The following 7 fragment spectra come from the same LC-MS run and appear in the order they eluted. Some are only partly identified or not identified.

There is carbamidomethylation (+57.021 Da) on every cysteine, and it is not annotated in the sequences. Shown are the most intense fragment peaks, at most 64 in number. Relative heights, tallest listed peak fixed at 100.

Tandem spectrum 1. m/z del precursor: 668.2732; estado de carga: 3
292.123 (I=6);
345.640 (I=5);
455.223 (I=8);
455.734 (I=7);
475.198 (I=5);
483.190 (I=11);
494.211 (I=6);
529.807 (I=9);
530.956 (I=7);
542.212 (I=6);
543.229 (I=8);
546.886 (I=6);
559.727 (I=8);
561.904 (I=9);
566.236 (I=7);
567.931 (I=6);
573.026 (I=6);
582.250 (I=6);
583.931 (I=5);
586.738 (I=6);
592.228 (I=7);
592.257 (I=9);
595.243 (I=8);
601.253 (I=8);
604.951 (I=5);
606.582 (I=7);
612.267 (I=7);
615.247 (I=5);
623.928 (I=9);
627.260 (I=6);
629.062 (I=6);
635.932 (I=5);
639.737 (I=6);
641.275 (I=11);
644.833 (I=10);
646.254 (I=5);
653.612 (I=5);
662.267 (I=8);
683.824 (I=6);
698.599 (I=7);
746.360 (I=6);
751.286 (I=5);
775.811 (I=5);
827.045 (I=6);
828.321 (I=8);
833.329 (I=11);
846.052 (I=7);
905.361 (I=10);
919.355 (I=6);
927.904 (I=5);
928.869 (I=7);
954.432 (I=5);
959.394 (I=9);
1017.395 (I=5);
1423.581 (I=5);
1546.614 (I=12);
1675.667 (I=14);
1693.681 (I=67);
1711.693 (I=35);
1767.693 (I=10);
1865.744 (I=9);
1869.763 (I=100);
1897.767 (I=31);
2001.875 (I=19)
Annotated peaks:
m/z 959.394: y10+
m/z 1865.744: y20+
m/z 483.190: b6+
m/z 615.247: b13++
m/z 1423.581: b15+
m/z 1711.693: b19+
m/z 1897.767: b20+
m/z 475.198: y5-H2O+
m/z 542.212: b12-H2O++
m/z 775.811: b17-NH3++
m/z 1693.681: b19-H2O+
m/z 1869.763: a20+
m/z 662.267: precursor-H2O+++
Best candidate: HGSGSGHSSSYGQHGSGSGWS
Estimated probability: 45%
Runners-up: none found

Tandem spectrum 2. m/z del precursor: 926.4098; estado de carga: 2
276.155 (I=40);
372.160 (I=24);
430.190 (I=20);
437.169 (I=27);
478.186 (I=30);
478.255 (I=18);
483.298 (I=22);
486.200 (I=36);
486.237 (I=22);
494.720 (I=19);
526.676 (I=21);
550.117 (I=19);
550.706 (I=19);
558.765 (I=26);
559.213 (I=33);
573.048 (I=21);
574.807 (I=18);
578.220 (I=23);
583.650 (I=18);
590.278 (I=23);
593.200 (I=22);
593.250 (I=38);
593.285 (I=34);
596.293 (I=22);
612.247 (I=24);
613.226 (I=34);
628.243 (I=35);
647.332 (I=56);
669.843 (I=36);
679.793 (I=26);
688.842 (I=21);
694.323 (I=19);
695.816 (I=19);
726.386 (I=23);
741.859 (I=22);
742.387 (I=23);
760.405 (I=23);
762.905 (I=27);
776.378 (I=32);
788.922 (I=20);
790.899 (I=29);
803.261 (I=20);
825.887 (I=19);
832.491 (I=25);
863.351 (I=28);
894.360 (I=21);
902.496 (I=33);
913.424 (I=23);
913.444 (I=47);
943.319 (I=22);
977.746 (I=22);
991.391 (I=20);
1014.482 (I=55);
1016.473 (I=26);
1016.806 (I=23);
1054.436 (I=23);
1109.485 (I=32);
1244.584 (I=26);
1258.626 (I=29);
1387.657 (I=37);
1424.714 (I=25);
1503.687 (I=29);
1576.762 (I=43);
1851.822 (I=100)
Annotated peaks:
m/z 276.155: y2+
m/z 647.332: y6+
m/z 776.378: y7+
m/z 913.444: y8+
m/z 1014.482: y9+
m/z 1503.687: y13+
m/z 825.887: y14++
m/z 593.200: b5-NH3+
m/z 1851.822: precursor+
Best candidate: NSFTCQ(+0.98)VTHEGNTVEK
Estimated probability: 75%
Runners-up: N(+0.98)SFTCQVTHEGNTVEK (prob. 5%)
The doubt is over which residue is modified.

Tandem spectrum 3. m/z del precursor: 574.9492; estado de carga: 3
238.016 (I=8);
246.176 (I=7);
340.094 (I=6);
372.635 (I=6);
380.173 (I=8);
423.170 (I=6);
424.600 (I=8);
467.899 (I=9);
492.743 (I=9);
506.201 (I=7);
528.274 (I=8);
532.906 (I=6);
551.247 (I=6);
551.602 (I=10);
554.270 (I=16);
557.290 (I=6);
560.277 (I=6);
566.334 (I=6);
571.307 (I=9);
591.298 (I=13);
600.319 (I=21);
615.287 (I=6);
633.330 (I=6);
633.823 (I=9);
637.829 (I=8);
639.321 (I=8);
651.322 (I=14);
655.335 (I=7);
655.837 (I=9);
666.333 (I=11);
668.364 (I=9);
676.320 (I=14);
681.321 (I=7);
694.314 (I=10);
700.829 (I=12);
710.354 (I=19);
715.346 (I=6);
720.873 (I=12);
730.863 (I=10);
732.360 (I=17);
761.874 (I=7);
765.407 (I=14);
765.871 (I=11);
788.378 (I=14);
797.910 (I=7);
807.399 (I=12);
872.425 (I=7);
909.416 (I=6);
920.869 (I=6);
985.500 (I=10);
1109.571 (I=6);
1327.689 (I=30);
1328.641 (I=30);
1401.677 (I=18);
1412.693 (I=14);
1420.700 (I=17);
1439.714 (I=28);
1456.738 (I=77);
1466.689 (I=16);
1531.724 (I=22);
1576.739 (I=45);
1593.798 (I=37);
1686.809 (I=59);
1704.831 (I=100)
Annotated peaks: no assignments
Best candidate: no confident match

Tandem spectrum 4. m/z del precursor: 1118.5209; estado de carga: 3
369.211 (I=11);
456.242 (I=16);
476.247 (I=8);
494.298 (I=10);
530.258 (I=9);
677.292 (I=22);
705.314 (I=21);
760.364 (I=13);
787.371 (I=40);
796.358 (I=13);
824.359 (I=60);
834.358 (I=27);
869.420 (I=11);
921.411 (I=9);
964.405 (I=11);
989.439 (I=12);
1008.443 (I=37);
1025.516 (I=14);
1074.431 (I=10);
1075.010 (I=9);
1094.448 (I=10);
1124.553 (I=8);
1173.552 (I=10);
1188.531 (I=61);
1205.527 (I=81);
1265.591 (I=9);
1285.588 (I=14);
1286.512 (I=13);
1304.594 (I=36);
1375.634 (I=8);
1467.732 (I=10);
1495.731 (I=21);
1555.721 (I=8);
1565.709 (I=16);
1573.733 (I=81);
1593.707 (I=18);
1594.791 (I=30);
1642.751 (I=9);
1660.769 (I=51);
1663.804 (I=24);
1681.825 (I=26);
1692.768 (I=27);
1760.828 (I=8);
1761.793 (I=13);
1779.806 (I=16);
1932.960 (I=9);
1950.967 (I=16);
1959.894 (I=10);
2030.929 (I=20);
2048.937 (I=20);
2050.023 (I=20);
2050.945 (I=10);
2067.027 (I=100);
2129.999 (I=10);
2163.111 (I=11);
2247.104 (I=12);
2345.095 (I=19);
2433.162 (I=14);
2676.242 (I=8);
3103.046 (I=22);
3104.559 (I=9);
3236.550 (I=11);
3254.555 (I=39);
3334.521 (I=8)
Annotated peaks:
m/z 476.247: y4+
m/z 705.314: y6+
m/z 834.358: y7+
m/z 1205.527: y10+
m/z 1304.594: y11+
m/z 1375.634: y12+
m/z 1573.733: y14+
m/z 787.371: y14++
m/z 1660.769: y15+
m/z 2067.027: y19+
m/z 2345.095: y21+
m/z 2676.242: y24+
m/z 530.258: b5+
m/z 677.292: b6+
m/z 824.359: b7+
m/z 921.411: b8+
m/z 1008.443: b9+
m/z 1286.512: b11+
m/z 1593.707: b14+
m/z 1692.768: b15+
m/z 1779.806: b16+
m/z 2048.937: b19+
m/z 1074.431: y9-H2O+
m/z 1555.721: y14-H2O+
m/z 1642.751: y15-H2O+
m/z 2247.104: y21-H3PO4+
m/z 760.364: b7-CH4SO+
m/z 1188.531: b11-H3PO4+
m/z 1285.588: b12-H3PO4+
m/z 1495.731: b14-H3PO4+
m/z 1594.791: b15-H3PO4+
m/z 1681.825: b16-H3PO4+
m/z 1761.793: b16-H2O+
m/z 1959.894: b18-H2O+
m/z 1950.967: b19-H3PO4+
m/z 2030.929: b19-H2O+
m/z 2050.023: b20-H3PO4+
m/z 2129.999: b20-H2O+
m/z 1025.516: b20-H3PO4++
m/z 2163.111: b21-H3PO4+
m/z 1565.709: a14+
m/z 369.211: internal PTAV
m/z 494.298: internal PPLVS
Best candidate: SKNAEM(+15.99)FPSPT(+79.97)PPLVSPTAVIEEENDDSVR as its M+1 isotope
Estimated probability: 90%
Runners-up: SKNAEM(+15.99)FPS(+79.97)PTPPLVSPTAVIEEENDDSVR as its M+1 isotope (prob. 5%)
The doubt is over which residue is modified.
Source protein: Protein SRL3 (SRL3, P36167); Residues: 90-119; Order taken from the database: S1-E5, P10-T11, P12-L14, P17-T18, I21-E23, N25-D26, D27-R30

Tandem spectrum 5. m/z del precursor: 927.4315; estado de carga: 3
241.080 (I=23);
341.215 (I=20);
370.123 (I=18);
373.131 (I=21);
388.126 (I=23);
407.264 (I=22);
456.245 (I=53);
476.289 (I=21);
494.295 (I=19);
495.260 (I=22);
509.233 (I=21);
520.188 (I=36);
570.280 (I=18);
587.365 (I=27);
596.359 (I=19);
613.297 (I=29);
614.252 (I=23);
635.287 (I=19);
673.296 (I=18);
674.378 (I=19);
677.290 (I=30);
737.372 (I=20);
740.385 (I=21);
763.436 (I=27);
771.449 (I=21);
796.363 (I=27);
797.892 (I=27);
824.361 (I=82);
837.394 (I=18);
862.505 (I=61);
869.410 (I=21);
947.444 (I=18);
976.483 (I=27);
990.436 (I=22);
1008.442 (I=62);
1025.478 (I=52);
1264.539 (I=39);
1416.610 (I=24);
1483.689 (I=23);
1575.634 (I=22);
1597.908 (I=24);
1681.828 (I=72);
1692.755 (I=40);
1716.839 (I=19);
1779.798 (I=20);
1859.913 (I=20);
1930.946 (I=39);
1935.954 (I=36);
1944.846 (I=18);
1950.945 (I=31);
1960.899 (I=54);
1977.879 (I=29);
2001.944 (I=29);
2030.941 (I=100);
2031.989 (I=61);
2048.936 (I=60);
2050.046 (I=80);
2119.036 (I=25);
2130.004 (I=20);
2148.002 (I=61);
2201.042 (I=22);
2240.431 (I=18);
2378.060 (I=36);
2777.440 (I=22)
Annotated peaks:
m/z 520.188: y4+
m/z 677.290: b6+
m/z 824.361: b7+
m/z 1008.442: b9+
m/z 1692.755: b15+
m/z 1779.798: b16+
m/z 2048.936: b19+
m/z 2148.002: b20+
m/z 373.131: y3-H2O+
m/z 990.436: b9-H2O+
m/z 1416.610: b13-CH4SO+
m/z 797.892: b15-H3PO4++
m/z 1681.828: b16-H3PO4+
m/z 1950.945: b19-H3PO4+
m/z 2130.004: b20-H2O+
m/z 796.363: a7+
m/z 407.264: internal PPLV
m/z 494.295: internal PPLVS
Best candidate: SKNAEM(+15.99)FPSPT(+79.97)PPLVSPTAVIEEEN
Estimated probability: 90%
Runners-up: none found
Mass error: +2.3 ppm; Source protein: Protein SRL3 (SRL3, P36167); Residues: 90-114; Order taken from the database: S1-M6, P8-S9, P10-V15, P17-A19, E22-N25

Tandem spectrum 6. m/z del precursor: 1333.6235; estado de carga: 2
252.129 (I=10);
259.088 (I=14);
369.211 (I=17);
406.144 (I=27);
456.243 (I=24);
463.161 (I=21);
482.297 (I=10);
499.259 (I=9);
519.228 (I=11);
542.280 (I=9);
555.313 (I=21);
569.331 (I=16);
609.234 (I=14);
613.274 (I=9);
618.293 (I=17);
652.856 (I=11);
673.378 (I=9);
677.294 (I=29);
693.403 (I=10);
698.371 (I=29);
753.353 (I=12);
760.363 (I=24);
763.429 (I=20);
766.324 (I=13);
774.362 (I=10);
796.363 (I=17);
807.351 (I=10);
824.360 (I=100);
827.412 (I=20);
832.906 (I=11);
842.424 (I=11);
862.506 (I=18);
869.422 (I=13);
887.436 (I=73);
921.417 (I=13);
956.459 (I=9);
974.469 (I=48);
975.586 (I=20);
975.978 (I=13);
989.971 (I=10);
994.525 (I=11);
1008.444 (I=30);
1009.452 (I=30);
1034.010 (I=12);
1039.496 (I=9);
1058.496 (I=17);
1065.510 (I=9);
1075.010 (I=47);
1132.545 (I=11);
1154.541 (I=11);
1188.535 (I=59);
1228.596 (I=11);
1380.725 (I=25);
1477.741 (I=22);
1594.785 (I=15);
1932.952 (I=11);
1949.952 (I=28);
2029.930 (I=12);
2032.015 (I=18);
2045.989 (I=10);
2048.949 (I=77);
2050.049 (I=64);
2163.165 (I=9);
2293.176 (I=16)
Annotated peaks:
m/z 406.144: y3+
m/z 519.228: y4+
m/z 618.293: y5+
m/z 887.436: y8+
m/z 974.469: y9+
m/z 1380.725: y13+
m/z 677.294: b6+
m/z 824.360: b7+
m/z 921.417: b8+
m/z 1008.444: b9+
m/z 2048.949: b19+
m/z 259.088: y2-H2O+
m/z 869.422: y8-H2O+
m/z 956.459: y9-H2O+
m/z 760.363: b7-CH4SO+
m/z 1188.535: b11-H3PO4+
m/z 1594.785: b15-H3PO4+
m/z 975.978: b19-H3PO4++
m/z 2050.049: b20-H3PO4+
m/z 1065.510: b20-H2O++
m/z 796.363: a7+
m/z 369.211: internal PTAV
m/z 463.161: internal PSPT(+79.97)
m/z 482.297: internal PTAVI
m/z 1009.452: b9+ iso1
Best candidate: SKNAEM(+15.99)FPSPT(+79.97)PPLVSPTAVIEEE
Estimated probability: 90%
Runners-up: none found
Mass error: +3.4 ppm; Source protein: Protein SRL3 (SRL3, P36167); Residues: 90-113; Order taken from the database: S1-M6, P10-T11, P12-V15, P17-A19

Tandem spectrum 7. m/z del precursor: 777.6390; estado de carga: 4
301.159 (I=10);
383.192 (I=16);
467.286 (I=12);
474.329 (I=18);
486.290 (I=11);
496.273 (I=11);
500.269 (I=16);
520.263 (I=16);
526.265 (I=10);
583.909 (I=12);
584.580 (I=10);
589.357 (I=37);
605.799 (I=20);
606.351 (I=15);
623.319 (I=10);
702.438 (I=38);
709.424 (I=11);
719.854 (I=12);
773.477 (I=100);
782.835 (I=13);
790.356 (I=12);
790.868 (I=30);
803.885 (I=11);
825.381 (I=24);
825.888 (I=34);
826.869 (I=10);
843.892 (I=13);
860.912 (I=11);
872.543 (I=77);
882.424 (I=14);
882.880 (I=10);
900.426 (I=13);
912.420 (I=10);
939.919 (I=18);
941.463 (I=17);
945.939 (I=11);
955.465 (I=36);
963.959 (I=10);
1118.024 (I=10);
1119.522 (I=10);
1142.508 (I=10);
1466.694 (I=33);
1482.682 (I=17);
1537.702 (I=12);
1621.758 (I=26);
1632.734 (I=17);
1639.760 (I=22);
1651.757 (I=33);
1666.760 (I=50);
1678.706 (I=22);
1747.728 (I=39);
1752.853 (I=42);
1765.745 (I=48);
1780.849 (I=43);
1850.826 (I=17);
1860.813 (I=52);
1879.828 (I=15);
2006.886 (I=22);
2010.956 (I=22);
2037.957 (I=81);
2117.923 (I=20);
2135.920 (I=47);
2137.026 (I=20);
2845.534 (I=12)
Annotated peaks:
m/z 474.329: y4+
m/z 589.357: y5+
m/z 702.438: y6+
m/z 773.477: y7+
m/z 872.543: y8+
m/z 520.263: b8++
m/z 782.835: b12++
m/z 1678.706: b13+
m/z 1765.745: b14+
m/z 939.919: b15++
m/z 2006.886: b16+
m/z 2135.920: b17+
m/z 606.351: y11-NH3++
m/z 1466.694: b12-H3PO4+
m/z 790.868: b13-H3PO4++
m/z 1747.728: b14-H2O+
m/z 1780.849: b15-H3PO4+
m/z 1860.813: b15-H2O+
m/z 2037.957: b17-H3PO4+
m/z 2117.923: b17-H2O+
m/z 2137.026: b18-H3PO4+
Best candidate: WSSHRRTQST(+79.97)QENSLQEVVAIDTLLK as its M+1 isotope
Estimated probability: 50%
Runners-up: WSSHRRTQS(+79.97)TQENSLQEVVAIDTLLK as its M+1 isotope (prob. 30%)
The doubt is over which residue is modified.

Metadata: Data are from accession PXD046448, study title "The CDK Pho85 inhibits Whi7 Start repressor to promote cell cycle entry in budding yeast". This one is from Saccharomyces cerevisiae. Protease used: trypsin.